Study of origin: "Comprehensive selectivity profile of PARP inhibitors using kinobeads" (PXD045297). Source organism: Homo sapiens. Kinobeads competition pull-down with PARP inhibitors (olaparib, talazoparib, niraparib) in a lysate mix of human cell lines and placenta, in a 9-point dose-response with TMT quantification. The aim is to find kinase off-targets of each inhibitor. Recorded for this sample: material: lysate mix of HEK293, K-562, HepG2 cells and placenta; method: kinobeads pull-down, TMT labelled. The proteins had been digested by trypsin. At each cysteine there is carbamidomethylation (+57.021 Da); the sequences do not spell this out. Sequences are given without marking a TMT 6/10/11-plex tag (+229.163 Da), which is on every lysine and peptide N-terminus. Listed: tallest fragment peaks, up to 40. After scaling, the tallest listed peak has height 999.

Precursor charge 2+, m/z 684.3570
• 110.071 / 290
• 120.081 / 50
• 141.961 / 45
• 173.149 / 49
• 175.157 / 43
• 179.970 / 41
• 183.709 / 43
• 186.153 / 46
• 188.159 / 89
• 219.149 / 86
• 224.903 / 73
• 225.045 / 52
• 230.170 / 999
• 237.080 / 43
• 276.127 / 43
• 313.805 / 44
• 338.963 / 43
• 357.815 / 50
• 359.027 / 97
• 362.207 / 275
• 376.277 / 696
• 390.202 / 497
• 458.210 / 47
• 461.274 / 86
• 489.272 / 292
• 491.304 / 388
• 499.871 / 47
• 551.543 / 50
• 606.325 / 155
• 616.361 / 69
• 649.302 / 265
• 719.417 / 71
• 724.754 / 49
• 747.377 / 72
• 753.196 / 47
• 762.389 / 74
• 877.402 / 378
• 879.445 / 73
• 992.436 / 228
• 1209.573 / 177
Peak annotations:
230.170 → whole tag
362.207 → a(1)
376.277 → y(1)
390.202 → b(1)
461.274 → a(2)
489.272 → b(2)
491.304 → y(2)
606.325 → y(3)
649.302 → b(3)
719.417 → y(4)
762.389 → b(4)
879.445 → y(5)
992.436 → b(6)
Interpretation: CVCLDDK, 0.99
Modified residues: only the fixed ones | Chemical formula: C51[13C]8H100N12[15N]2O18S2 | Mass error: +0.3 ppm | Cleavages seen: 6 of 6 | Source protein: eIF-2-alpha kinase GCN2 (EIF2AK4, Q9P2K8) | Location: 519-525 | Organism: Homo sapiens | Neutral mass: 1366.699 Da